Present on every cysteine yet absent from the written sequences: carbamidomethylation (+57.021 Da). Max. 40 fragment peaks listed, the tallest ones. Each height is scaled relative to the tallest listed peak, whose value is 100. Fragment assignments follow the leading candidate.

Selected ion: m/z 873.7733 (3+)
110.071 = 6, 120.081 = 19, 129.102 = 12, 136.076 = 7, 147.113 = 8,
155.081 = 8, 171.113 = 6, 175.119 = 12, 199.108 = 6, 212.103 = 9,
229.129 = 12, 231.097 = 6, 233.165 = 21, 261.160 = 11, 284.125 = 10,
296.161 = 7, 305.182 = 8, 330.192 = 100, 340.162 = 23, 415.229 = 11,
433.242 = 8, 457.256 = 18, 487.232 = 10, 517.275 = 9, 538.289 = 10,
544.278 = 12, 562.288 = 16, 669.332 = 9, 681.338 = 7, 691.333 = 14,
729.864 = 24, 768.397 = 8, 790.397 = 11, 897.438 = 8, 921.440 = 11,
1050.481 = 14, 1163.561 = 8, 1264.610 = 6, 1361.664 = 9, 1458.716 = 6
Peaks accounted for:
- y1 +K, 147.113
- y3 +SA, 305.182
- y6 +EEQ, 691.333
- y7 +V, 790.397
- y8 +M, 921.440
- y9 +E, 1050.481
- y10 +I, 1163.561
- y11 +T, 1264.610
- y12 +P, 1361.664
- y12^2, 681.338
- y13 +P, 1458.716
- y13^2, 729.864
- b2 +FI, 261.160
- b4 +AT, 433.242
- b5 +E, 562.288
- y1-H2O, 129.102
- b4-H2O, 415.229
- b5-H2O, 544.278
- a2, 233.165
- internal-PG, 155.081
- internal-PT-CO, 171.113
- internal-PT, 199.108
- internal-PGG, 212.103
- internal-TE, 231.097
- internal-PPT, 296.161
- internal-PGGQ, 340.162
- internal-PPTIE, 538.289
- internal-PPTIEM, 669.332
- immonium F, 120.081
Potential peptides:
1) FIATEIFPGGQPPTIEMVEEQSAK	near certain
Modifications: none
Error: +1.6 ppm
Intensity explained: 62%
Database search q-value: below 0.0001
From protein: Cyclopropane mycolic acid synthase MmaA2 (mmaA2, Q79FX6)
Location: 194-217
Protein's organism: Mycobacterium tuberculosis
Observed mass: 2618.298 Da
Order not shown by the fragments: F1-I2, A3-T4, I6-Q11, E19-Q21, S22-A23

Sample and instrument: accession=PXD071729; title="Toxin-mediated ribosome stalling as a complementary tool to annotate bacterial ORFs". The sample comes from Mycobacterium tuberculosis H37Rv. The digestion used trypsin. Run on Orbitrap Eclipse.